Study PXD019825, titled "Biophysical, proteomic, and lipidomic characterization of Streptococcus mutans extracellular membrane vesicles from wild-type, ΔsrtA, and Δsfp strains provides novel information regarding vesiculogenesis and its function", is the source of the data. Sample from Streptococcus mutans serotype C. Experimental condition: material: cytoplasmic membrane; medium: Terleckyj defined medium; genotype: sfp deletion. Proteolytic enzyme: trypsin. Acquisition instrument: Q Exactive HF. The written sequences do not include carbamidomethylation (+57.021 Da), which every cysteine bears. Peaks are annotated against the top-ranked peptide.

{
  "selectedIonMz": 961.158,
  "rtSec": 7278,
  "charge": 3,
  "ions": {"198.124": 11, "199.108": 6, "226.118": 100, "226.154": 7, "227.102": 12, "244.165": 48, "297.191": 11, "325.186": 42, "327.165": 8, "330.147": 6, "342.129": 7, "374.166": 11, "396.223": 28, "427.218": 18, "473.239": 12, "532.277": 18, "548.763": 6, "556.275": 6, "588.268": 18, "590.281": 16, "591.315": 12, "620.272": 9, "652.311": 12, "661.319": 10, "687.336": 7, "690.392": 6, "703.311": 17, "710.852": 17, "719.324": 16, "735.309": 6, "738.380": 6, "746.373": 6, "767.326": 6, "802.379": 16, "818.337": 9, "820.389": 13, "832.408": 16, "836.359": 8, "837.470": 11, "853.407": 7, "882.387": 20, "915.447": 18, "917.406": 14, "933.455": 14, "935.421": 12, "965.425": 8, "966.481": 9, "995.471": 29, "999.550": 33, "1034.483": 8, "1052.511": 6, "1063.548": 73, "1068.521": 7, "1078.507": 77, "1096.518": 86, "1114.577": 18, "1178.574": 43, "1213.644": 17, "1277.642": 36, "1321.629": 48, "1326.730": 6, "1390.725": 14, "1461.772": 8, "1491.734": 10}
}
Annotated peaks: y2 at 244.165; y5 at 591.315; y9 at 1063.548; y9^2+ at 532.277; y10 at 1178.574; y11 at 1277.642; y12 at 1390.725; y13 at 1461.772; b5 at 590.281; b7 at 882.387; b8 at 995.471; b9 at 1096.518; b11 at 1321.629; b13 at 1491.734; y2-H2O at 226.154; y9-CH4SO at 999.550; y10-CH4SO at 1114.577; y11-CH4SO at 1213.644; y12-CH4SO at 1326.730; b9-H2O at 1078.507; a9 at 1068.521; PQ-CO internal at 198.124; TP internal at 199.108; PQ internal at 226.118; PE internal at 227.102; PQV internal at 325.186; TPQ internal at 327.165; DPE internal at 342.129; PQVA internal at 396.223; PLTD internal at 427.218; PEFV internal at 473.239; PEFVM(ox) internal at 620.272; PLTDYE internal at 719.324
Candidate peptides: {"YPLTDYELTPQVAIVDPEFVM(ox)TVPK": "95%"}
Chemical formula: C134H205N27O41S
Calculated monoisotopic mass: 2880.4507 Da
Intensity explained: 74%
Backbone bonds with an ion: 12 of 24
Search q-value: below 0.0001
Protein match: Aldehyde-alcohol dehydrogenase (adhE, A0AAX1K2M4)
Protein positions: 644-668
Residues whose order the peaks leave open: Y1-D5, Y6-E7, P10-Q11, P17-V20, M21-V23, P24-K25